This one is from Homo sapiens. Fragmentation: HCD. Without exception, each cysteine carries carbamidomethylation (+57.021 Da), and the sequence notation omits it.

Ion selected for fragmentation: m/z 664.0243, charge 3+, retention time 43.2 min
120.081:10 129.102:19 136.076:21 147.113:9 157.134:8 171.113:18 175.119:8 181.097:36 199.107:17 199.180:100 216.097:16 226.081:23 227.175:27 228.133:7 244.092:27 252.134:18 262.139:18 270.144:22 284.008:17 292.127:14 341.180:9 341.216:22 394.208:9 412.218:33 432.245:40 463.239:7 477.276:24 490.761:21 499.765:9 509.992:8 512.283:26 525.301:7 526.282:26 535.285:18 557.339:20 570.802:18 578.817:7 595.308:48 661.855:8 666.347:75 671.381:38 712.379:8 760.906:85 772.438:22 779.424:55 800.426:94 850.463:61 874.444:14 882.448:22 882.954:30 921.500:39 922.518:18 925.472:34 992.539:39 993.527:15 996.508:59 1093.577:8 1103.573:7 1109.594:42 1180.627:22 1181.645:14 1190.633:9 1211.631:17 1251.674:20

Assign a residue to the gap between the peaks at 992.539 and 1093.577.
The gap comes to 101.038. The residue that fits is threonine (T), residue mass 101.048.

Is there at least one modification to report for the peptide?
Yes. Mods: carbamylation on the N-terminus.

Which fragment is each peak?
147.113 is y1, 262.139 is y2, 432.245 is y4, 595.308 is y5, 666.347 is y6, 779.424 is y7, 850.463 is y8, 921.500 is y9, 992.539 is y10, 1093.577 is y11, 1190.633 is y12, 499.765 is b8^2, 535.285 is b9^2, 570.802 is b10^2, 1211.631 is b11, 129.102 is y1-H2O, 490.761 is b8-H2O^2, 252.134 is int PTA-H2O, 270.144 is int PTA, 292.127 is int AYG, 341.180 is int PTAA, 341.216 is int IIN, 412.218 is int PTAAA, 525.301 is int PTAAAI, 136.076 is imm(Y)

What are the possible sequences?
{"(+43.01)-MRIINEPTAAAIAYGLDK": "high, 90%"}

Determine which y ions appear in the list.
y1, y2, y4, y5, y6, y7, y8, y9, y10, y11 and y12.

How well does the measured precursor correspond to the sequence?
Theoretical m/z 664.0191; mass error +7.9 ppm.

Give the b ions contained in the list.
b8, b9, b10 and b11.